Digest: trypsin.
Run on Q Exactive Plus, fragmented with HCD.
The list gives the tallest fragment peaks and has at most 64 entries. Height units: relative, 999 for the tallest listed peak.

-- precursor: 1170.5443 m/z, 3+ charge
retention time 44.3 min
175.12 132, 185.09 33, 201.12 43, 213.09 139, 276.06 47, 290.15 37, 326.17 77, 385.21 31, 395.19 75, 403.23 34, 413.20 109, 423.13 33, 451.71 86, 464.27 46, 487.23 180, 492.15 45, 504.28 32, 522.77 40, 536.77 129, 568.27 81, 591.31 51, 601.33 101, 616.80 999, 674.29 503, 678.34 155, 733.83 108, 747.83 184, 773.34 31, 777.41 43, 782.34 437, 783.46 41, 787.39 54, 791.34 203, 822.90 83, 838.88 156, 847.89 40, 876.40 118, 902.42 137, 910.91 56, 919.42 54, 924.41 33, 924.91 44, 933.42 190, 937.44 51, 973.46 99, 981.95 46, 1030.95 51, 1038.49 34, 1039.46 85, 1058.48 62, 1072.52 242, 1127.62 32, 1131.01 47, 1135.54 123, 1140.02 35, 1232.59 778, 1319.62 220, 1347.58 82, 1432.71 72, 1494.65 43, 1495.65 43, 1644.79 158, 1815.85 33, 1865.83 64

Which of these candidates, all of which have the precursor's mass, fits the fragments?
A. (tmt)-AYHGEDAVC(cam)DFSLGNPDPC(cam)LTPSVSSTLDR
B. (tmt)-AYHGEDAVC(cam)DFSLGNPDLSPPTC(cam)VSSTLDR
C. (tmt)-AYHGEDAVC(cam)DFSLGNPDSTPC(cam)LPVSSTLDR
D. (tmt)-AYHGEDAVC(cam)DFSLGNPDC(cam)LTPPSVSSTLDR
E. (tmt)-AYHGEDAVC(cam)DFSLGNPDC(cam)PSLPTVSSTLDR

Answer: B

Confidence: very high, 99%
Fragment matches:
ion	m/z
y11 2+	616.80
y11	1232.59
b10 2+	674.29
b12-H2O 2+	782.34
b8	1072.52
y12	1319.62
b12 2+	791.34
b15 2+	933.42
b11 2+	747.83
b7 2+	487.23
y15	1644.79
b13-H2O 2+	838.88
y6	678.34
internal PD	213.09
b6	902.42
y1	175.12
b8 2+	536.77
y10	1135.54
b14 2+	876.40
internal PDLS	413.20
b3	601.33
b7	973.46
b6 2+	451.71
b17 2+	1039.46
y15 2+	822.90
b10	1347.58
y10 2+	568.27
internal PDL	326.17
y13	1432.71
b15	1865.83
b5	787.39
y8-H2O	919.42
b17-NH3 2+	1030.95
y8	937.44
y5	591.31
internal C(cam)D	276.06
b19-NH3 2+	1131.01
b2	464.27
b16 2+	981.95
b15-NH3 2+	924.91
b11 M+1	1495.65
internal SL	201.12
b11	1494.65
y7	777.41
b13 2+	847.89
y2	290.15
y9	1038.49
y3	403.23
internal C(cam)DF	423.13
b15-H2O 2+	924.41
y17	1815.85
internal SP	185.09
y4	504.28